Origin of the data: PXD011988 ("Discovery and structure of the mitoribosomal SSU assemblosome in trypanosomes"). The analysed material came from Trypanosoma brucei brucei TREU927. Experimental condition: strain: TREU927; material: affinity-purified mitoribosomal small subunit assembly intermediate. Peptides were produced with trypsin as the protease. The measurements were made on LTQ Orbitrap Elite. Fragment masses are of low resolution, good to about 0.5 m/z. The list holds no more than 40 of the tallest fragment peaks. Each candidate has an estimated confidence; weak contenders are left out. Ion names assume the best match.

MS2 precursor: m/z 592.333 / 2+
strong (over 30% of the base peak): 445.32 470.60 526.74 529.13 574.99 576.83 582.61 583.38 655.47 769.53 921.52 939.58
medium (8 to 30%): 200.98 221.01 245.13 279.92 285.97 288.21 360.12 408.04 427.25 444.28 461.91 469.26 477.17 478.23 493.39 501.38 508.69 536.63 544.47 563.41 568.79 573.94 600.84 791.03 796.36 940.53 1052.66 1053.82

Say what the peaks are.
245.13,y2 +LL
445.32,y4 +SL
655.47,y6 +PL
769.53,y7 +N
285.97,b3 +DAV
529.13,b5 +EN
939.58,b9
1052.66,b10 +L
427.25,y4-H2O
921.52,b9-H2O
940.53,b9 isotope

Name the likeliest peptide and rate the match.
{"DAVENPLSLLL": "99%"}

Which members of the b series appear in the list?
b3, b5, b9 and b10.

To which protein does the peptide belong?
Dihydrolipoamide acetyltransferase component of pyruvate dehydrogenase complex (Tb10.6k15.3080, Q38AK7), residues 441 to 451.

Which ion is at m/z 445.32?
m/z 445.32: y4, the last 4 residues (SLLL), charge 1+.